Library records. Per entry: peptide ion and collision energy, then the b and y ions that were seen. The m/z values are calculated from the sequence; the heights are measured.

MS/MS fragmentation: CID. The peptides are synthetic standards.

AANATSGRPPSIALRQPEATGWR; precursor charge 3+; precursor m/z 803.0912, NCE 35
257.1244	3	b3+
260.1373	1	y4++
328.1616	3	b4+
360.1772	2	y6++
361.1983	1	y2+
365.1855	1	b8++
408.7036	4	y7++
418.2197	4	y3+
429.2092	3	b5+
462.2383	2	b10++
516.2413	3	b6+
519.2674	5	y4+
550.7834	2	y9++
562.2964	3	b12++
573.2627	4	b7+
590.3045	37	y5+
607.3254	8	y10++
654.3569	4	b14++
699.3860	6	y12++
719.3471	17	y6+
729.3638	38	b8+
732.4075	46	b15++
742.9020	8	y13++
791.4285	39	y14++
796.4368	3	b16++
816.3999	36	y7+
826.4166	1	b9+
839.9548	100	y15++
909.4845	29	b18++
918.0054	1	y16++
923.4694	1	b10+
944.4584	29	y8+
946.5161	2	y17++
990.0321	6	y18++
995.5269	10	b20++
1010.5014	21	b11+
1024.0376	37	b21++
1040.5559	5	y19++
1076.0745	87	y20++
1117.0773	22	b22++
1123.5854	4	b12+
1133.0959	1	y21++
1168.6145	1	y22++
1194.6226	5	b13+
1213.6437	1	y10+
1284.6808	1	y11+
1307.7067	3	b14+
1397.7648	1	y12+
1463.8077	1	b15+
1591.8663	1	b16+
1678.9023	1	y15+

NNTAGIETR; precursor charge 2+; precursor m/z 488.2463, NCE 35
175.1190	3	y1+
229.0931	60	b2+
276.1666	14	y2+
288.1610	1	y5++
330.1408	28	b3+
374.2034	2	y7++
401.1779	31	b4+
405.2092	51	y3+
431.2249	10	y8++
458.1994	6	b5+
518.2933	12	y4+
571.2834	14	b6+
575.3148	100	y5+
646.3519	96	y6+
700.3260	5	b7+
747.3995	92	y7+
801.3737	2	b8+
861.4424	2	y8+

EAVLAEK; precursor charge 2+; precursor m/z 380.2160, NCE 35
147.1128	31	y1+
201.0870	13	b2+
276.1554	1	y2+
300.1554	35	b3+
315.6947	1	y6++
460.2766	100	y4+
484.2766	1	b5+
559.3450	16	y5+
613.3192	24	b6+
630.3821	1	y6+

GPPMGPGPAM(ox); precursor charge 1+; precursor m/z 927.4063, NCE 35
334.1431	21	y3+
383.1747	1	b4+
391.1646	6	y4+
440.1962	4	b5+
488.2173	83	y5+
537.2490	4	b6+
545.2388	85	y6+
594.2704	25	b7+
676.2793	4	y7+
691.3232	8	b8+
762.3604	100	b9+
773.3320	53	y8+
870.3848	9	y9+

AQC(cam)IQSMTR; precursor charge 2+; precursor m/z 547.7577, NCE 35
175.1190	5	y1+
200.1030	19	b2+
276.1666	11	y2+
360.1336	24	b3+
368.1945	1	y6++
407.2071	8	y3+
448.2099	19	y7++
473.2177	12	b4+
494.2391	35	y4+
512.2391	7	y8++
601.2762	13	b5+
622.2977	37	y5+
688.3083	3	b6+
735.3818	35	y6+
819.3488	38	b7+
895.4124	100	y7+
920.3964	4	b8+

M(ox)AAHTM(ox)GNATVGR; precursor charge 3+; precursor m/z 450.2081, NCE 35
166.1080	1	y3++
175.1190	3	y1+
214.0916	1	b4++
219.0798	3	b2+
232.1404	9	y2+
252.1505	2	y5++
264.6154	2	b5++
290.1169	1	b3+
331.2088	21	y3+
338.1331	6	b6++
366.6438	3	b7++
423.6653	100	b8++
427.1758	14	b4+
432.2565	71	y4+
459.1838	18	b9++
461.7242	7	y9++
503.2936	23	y5+
509.7077	15	b10++
528.2235	5	b5+
530.2537	3	y10++
565.7722	25	y11++
587.7526	6	b12++
601.2908	16	y12++
617.3365	3	y6+
674.3580	6	y7+
675.2589	3	b6+
732.2803	2	b7+
846.3233	2	b8+
917.3604	1	b9+
922.4411	1	y9+

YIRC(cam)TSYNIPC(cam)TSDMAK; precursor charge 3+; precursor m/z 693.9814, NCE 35
217.1315	1	b3++
218.1499	1	y2+
276.1283	5	y5++
277.1547	1	b2+
297.1469	1	b4++
326.6522	1	y6++
347.6707	1	b5++
349.1904	2	y3+
391.1867	1	b6++
406.6675	1	y7++
433.2558	2	b3+
455.1939	44	y8++
464.2173	2	y4+
472.7184	1	b7++
511.7359	7	y9++
529.7398	23	b8++
551.2494	2	y5+
568.7574	6	y10++
586.2819	91	b9++
593.2864	1	b4+
634.8082	3	b10++
650.2890	3	y11++
652.2971	6	y6+
714.8235	1	b11++
744.3289	1	y13++
765.3474	1	b12++
781.3661	1	b6+
808.8634	1	b13++
812.3277	3	y7+
824.3442	1	y14++
866.3769	1	b14++
902.3948	3	y15++
909.3805	100	y8+
931.8972	1	b15++
944.4294	3	b7+
967.4157	3	b16++
1022.4645	1	y9+
1058.4724	8	b8+
1136.5074	1	y10+
1171.5564	20	b9+
1299.5708	1	y11+

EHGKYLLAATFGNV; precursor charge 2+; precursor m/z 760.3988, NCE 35
232.1292	5	y2+
267.1088	15	b2+
289.1506	13	y3+
324.1302	3	b3+
421.2320	9	b7++
436.2191	43	y4+
452.2252	5	b4+
492.2691	10	b9++
537.2667	100	y5+
542.7929	9	b10++
598.8373	10	y11++
608.3038	90	y6+
615.2885	9	b5+
616.3271	17	b11++
627.3481	8	y12++
679.3409	99	y7+
695.8775	16	y13++
701.8593	50	b13++
728.3726	50	b6+
792.4250	47	y8+
841.4567	49	b7+
905.5091	12	y9+
912.4938	51	b8+
983.5309	80	b9+
1068.5724	11	y10+
1084.5786	33	b10+
1196.6674	6	y11+
1231.6470	11	b11+
1253.6888	50	y12+
1288.6685	11	b12+
1390.7478	1	y13+
1402.7114	1	b13+

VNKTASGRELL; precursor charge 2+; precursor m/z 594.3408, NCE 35
214.1186	6	b2+
245.1860	1	y2+
294.1792	1	y5++
301.1689	1	b6++
342.2136	12	b3+
373.2138	1	y7++
374.2286	1	y3+
423.7376	1	y8++
443.2613	15	b4+
472.2514	7	b9++
487.7851	58	y9++
514.2984	15	b5+
528.7935	46	b10++
530.3297	4	y4+
544.8066	25	y10++
587.3511	15	y5+
601.3304	1	b6+
658.3519	1	b7+
674.3832	33	y6+
745.4203	57	y7+
814.4530	3	b8+
846.4680	100	y8+
943.4955	2	b9+
974.5629	12	y9+
1056.5796	1	b10+
1088.6058	1	y10+